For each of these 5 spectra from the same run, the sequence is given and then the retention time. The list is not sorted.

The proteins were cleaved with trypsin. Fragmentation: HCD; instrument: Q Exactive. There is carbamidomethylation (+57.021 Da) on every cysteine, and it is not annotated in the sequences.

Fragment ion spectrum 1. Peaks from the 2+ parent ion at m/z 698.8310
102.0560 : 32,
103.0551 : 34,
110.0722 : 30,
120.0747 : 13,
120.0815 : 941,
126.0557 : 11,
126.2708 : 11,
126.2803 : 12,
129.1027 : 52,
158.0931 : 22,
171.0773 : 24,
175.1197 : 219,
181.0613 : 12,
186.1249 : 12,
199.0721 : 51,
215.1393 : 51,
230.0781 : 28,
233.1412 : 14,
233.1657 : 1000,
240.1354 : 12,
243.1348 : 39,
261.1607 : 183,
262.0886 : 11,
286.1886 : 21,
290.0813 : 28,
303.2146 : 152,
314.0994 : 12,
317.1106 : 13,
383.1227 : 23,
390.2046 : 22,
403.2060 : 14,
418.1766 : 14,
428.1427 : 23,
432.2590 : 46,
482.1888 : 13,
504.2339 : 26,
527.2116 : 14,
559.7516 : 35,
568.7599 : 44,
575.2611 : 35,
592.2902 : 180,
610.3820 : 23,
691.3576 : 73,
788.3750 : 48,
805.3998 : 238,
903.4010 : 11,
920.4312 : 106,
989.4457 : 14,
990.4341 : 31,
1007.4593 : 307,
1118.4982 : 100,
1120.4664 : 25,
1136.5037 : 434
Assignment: FIESDNVCEKR
P(correct): 99%
Fragment matches:
- immonium E, 102.0560
- immonium F, 120.0815
- y1-NH3, 158.0931
- y1, 175.1197
- int(IE-CO), 215.1393
- int(DN), 230.0781
- a2, 233.1657
- int(IE), 243.1348
- b2, 261.1607
- int(CE-CO), 262.0886
- y2-NH3, 286.1886
- int(CE), 290.0813
- y2, 303.2146
- int(SDN), 317.1106
- b3, 390.2046
- y6++, 403.2060
- int(CEK), 418.1766
- y3, 432.2590
- y8++, 504.2339
- y9-H2O++, 559.7516
- y9++, 568.7599
- y4-NH3, 575.2611
- y4, 592.2902
- y5, 691.3576
- y6-NH3, 788.3750
- y6, 805.3998
- y7-NH3, 903.4010
- y7, 920.4312
- y8-H2O, 989.4457
- y8-NH3, 990.4341
- y8, 1007.4593
- y9-H2O, 1118.4982
- y9, 1136.5037
RT (min): 14.1

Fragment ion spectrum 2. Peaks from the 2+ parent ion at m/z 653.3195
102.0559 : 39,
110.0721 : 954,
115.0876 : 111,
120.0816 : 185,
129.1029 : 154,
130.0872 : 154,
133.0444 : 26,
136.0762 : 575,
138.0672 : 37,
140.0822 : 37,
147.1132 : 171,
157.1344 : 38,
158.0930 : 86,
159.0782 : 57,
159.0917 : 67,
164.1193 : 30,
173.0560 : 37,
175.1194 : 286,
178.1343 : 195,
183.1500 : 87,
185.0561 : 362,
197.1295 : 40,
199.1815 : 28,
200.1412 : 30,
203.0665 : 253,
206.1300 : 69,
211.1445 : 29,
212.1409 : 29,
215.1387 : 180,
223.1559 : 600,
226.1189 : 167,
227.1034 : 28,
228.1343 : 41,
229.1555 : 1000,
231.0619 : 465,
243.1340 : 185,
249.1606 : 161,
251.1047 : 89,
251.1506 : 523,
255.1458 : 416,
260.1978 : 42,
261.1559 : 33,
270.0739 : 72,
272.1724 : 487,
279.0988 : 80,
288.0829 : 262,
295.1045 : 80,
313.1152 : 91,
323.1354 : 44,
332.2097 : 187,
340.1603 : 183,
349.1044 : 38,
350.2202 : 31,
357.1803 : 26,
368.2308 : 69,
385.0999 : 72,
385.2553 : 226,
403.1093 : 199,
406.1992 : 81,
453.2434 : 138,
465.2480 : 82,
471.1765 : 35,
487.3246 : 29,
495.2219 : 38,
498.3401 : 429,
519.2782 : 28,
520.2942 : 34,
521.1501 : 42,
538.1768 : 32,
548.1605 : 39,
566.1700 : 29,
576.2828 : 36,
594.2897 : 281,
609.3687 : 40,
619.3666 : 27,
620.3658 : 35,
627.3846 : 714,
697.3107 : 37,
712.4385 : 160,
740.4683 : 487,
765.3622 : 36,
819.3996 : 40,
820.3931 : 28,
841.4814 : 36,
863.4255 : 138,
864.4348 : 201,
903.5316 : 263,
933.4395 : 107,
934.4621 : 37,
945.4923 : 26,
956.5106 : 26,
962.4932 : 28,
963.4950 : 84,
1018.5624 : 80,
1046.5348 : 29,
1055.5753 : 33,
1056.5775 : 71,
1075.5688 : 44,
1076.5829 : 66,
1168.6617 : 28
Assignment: DDGDYIEIIPR
P(correct): 99%
Fragment matches:
- immonium E, 102.0559
- immonium Y, 136.0762
- y1-NH3, 158.0930
- y1, 175.1194
- a2, 203.0665
- b2, 231.0619
- y2-NH3, 255.1458
- b3-H2O, 270.0739
- y2, 272.1724
- b3, 288.0829
- y3-NH3, 368.2308
- b4-H2O, 385.0999
- y3, 385.2553
- b4, 403.1093
- int(YIE), 406.1992
- y4, 498.3401
- a5, 538.1768
- b5-H2O, 548.1605
- b5, 566.1700
- y5-H2O, 609.3687
- y5, 627.3846
- y6, 740.4683
- y7, 903.5316
- y8, 1018.5624
Another precursor seems to contribute: HLVDEPQNLIK [z=2] - y1 147.1132, b2 251.1506, y2 260.1978, b3 350.2202, b4 465.2480, y4 487.3246, b5 594.2897, y6 712.4385, b7 819.3996, y7 841.4814, b8 933.4395, y8 956.5106, b9 1046.5348, y9 1055.5753, y10 1168.6617
RT (min): 36.4

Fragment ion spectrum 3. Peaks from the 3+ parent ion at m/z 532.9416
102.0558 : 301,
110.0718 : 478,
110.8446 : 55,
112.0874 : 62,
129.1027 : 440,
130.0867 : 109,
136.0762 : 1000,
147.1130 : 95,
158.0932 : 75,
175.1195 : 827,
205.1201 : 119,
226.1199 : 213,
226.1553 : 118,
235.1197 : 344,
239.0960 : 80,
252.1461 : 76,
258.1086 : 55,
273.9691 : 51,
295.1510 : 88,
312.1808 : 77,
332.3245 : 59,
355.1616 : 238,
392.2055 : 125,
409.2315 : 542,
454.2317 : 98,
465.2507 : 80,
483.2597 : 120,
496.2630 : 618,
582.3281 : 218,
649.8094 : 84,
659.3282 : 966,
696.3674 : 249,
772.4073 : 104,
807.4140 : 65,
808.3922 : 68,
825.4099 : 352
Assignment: KPQEVNELYSPHR
P(correct): 99%
Fragment matches:
- immonium E, 102.0558
- immonium H, 110.0718
- immonium R-NH3, 112.0874
- immonium Y, 136.0762
- y1-NH3, 158.0932
- y1, 175.1195
- y3++, 205.1201
- int(PQ), 226.1199
- b2, 226.1553
- int(PH), 235.1197
- int(QE), 258.1086
- y2-NH3, 295.1510
- y2, 312.1808
- int(PQE), 355.1616
- y3-NH3, 392.2055
- y3, 409.2315
- int(PQEV), 454.2317
- b4-H2O, 465.2507
- b4, 483.2597
- y4, 496.2630
- b5, 582.3281
- y5, 659.3282
- b6, 696.3674
- y6, 772.4073
- b7-H2O, 807.4140
- b7-NH3, 808.3922
- b7, 825.4099
RT (min): 14.4

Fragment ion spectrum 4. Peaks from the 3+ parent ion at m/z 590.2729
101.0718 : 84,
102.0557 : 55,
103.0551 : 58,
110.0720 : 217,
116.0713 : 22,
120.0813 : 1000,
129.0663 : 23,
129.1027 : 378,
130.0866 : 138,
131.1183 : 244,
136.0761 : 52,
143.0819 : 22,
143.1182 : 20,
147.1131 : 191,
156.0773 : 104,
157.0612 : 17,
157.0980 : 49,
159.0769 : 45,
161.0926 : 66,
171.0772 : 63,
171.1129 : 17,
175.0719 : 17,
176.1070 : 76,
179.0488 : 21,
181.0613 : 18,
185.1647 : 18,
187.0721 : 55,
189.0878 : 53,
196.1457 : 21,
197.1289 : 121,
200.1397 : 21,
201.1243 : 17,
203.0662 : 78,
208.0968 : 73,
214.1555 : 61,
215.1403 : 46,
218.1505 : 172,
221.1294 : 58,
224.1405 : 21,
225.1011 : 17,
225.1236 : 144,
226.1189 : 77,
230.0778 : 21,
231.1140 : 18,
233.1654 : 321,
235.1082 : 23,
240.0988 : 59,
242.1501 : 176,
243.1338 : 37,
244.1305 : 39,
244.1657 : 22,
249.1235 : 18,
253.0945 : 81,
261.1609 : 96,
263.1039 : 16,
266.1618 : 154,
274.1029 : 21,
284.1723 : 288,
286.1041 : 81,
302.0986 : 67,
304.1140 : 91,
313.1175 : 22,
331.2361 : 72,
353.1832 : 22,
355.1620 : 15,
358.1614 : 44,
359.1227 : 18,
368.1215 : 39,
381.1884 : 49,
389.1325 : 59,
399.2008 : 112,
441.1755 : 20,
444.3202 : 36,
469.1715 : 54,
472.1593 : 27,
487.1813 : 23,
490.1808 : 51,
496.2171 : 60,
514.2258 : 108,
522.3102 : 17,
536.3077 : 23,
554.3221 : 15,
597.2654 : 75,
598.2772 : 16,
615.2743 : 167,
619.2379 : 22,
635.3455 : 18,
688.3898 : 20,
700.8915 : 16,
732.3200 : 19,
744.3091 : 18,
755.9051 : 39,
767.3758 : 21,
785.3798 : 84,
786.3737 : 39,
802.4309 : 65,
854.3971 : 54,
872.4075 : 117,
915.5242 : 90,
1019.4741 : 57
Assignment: IFTSDADFSGITDDHK
P(correct): 99%
Fragment matches:
- immonium H, 110.0720
- immonium F, 120.0813
- y1-H2O, 129.1027
- y1-NH3, 130.0866
- int(GI-CO), 143.1182
- y1, 147.1131
- int(DA-CO), 159.0769
- int(TS-CO), 161.0926
- int(TS-H2O), 171.0772
- int(GI), 171.1129
- int(SD-CO), 175.0719
- int(DA), 187.0721
- int(TS), 189.0878
- int(IT-H2O), 197.1289
- int(SD), 203.0662
- int(IT), 215.1403
- int(FT-CO), 221.1294
- int(FT-H2O), 231.1140
- a2, 233.1654
- int(FS), 235.1082
- int(FT), 249.1235
- int(DH), 253.0945
- b2, 261.1609
- int(DF), 263.1039
- y2-H2O, 266.1618
- int(SDA), 274.1029
- y2, 284.1723
- int(TSD-H2O), 286.1041
- int(DAD), 302.0986
- int(TSD), 304.1140
- int(DDH), 368.1215
- y3-H2O, 381.1884
- int(SDAD), 389.1325
- y3, 399.2008
- int(TDDH), 469.1715
- y4-H2O, 496.2171
- y4, 514.2258
- y5-H2O, 597.2654
- y5, 615.2743
- b7-H2O, 732.3200
- y7-H2O, 767.3758
- y7, 785.3798
- y8-H2O, 854.3971
- y8, 872.4075
- y9, 1019.4741
RT (min): 26.9

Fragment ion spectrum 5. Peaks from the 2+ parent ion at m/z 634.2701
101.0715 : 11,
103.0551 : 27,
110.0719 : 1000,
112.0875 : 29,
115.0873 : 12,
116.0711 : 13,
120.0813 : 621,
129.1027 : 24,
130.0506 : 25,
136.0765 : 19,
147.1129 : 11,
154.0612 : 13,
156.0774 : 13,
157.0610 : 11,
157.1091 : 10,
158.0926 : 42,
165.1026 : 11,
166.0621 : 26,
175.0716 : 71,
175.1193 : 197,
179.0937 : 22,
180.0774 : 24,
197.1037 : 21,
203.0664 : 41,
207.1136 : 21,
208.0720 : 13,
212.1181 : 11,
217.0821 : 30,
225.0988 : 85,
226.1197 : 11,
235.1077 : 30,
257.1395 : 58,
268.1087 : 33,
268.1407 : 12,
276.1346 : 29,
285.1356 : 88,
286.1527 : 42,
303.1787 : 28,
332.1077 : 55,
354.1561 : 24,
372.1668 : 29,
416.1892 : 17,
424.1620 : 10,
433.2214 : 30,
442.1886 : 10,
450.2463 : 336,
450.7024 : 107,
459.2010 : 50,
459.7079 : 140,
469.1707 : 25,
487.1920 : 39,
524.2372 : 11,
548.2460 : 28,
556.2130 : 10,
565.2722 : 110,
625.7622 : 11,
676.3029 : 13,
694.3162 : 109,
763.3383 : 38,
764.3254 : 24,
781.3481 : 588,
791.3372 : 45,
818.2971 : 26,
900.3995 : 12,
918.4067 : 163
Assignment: DSFHSEDFQR
P(correct): 99%
Fragment matches:
- immonium Q, 101.0715
- immonium H, 110.0719
- immonium R-NH3, 112.0875
- immonium F, 120.0813
- y1-H2O, 157.1091
- y1-NH3, 158.0926
- a2, 175.0716
- y1, 175.1193
- int(HS-CO), 197.1037
- b2, 203.0664
- int(SF-CO), 207.1136
- int(SE), 217.0821
- int(HS), 225.0988
- int(SF), 235.1077
- int(FH-CO), 257.1395
- int(FQ), 276.1346
- int(FH), 285.1356
- y2-NH3, 286.1527
- y2, 303.1787
- int(SED), 332.1077
- int(SFH-H2O), 354.1561
- int(SFH), 372.1668
- y3-NH3, 433.2214
- y3, 450.2463
- y7-H2O++, 450.7024
- a4, 459.2010
- y7++, 459.7079
- int(HSED), 469.1707
- b4, 487.1920
- y8-H2O++, 524.2372
- y4-NH3, 548.2460
- b5-H2O, 556.2130
- y4, 565.2722
- p-NH3++, 625.7622
- y5-H2O, 676.3029
- y5, 694.3162
- y6-H2O, 763.3383
- y6-NH3, 764.3254
- y6, 781.3481
- b7, 818.2971
- y7-H2O, 900.3995
- y7, 918.4067
RT (min): 16.5